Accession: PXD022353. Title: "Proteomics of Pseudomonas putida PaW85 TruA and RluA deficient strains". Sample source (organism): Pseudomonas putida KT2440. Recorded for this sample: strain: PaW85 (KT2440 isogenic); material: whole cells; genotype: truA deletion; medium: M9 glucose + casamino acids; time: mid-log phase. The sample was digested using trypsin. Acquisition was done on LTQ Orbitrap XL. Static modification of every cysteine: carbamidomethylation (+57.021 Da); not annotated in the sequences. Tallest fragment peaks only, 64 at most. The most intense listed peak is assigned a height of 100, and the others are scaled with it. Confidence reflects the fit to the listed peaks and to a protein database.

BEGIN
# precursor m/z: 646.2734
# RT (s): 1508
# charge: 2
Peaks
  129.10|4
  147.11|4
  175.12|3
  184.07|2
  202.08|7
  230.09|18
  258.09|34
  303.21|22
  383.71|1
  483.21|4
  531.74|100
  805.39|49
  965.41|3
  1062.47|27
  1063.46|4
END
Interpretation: NDPCPCGSEKK
Confidence: 90%
Lower-ranked matches: none
Mods: only the fixed ones
Monoisotopic mass: 1290.5333 Da
Precursor error: -0.8 ppm
Bonds covered: 4 of 10
Source protein: SEC-C domain protein (PP_1114, Q88NU0)
Residues whose order the peaks leave open: N1-D2, P5-K10
Annotation:
129.10 → y1-H2O
147.11 → y1
202.08 → a2
258.09 → internal PC
483.21 → y8 2+
531.74 → y9 2+
805.39 → y7
965.41 → y8
1062.47 → y9